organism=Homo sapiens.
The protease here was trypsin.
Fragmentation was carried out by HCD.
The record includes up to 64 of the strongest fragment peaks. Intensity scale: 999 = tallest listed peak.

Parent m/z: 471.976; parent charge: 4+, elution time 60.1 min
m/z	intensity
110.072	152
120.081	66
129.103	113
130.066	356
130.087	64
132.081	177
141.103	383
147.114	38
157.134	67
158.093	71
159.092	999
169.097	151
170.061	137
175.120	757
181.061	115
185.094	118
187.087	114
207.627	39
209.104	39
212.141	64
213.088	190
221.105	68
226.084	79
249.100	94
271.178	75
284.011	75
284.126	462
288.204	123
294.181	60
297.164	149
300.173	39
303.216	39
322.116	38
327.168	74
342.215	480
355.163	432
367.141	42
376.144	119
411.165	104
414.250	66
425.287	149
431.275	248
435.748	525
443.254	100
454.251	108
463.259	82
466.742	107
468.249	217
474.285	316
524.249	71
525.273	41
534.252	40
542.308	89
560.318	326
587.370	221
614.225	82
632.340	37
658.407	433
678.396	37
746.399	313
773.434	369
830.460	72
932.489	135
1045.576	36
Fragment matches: 175.120 y1 +R, 303.216 y2 +K, 431.275 y3 +Q, 560.318 y4 +E, 746.399 y5 +W, 466.742 y6(2+) +W, 158.093 y1-NH3, 414.250 y3-NH3, 207.627 y3-NH3(2+), 542.308 y4-H2O, 226.084 b2-H2O, 614.225 b5-H2O, 376.144 b6-H2O(2+), 411.165 int SDHA, 110.072 immonium H, 159.092 immonium W
ID: QDWSDHAIWWEQKR
Certainty: very strong
Other contenders: none in contention
Bond coverage: 6 of 13
Protein: Fermitin family homolog 3 (FERMT3, Q86UX7)
Residues: 57-70
Protein's organism: Homo sapiens
Observed mass: 1883.875 Da
Order not fixed by the main ion series: Q1-I8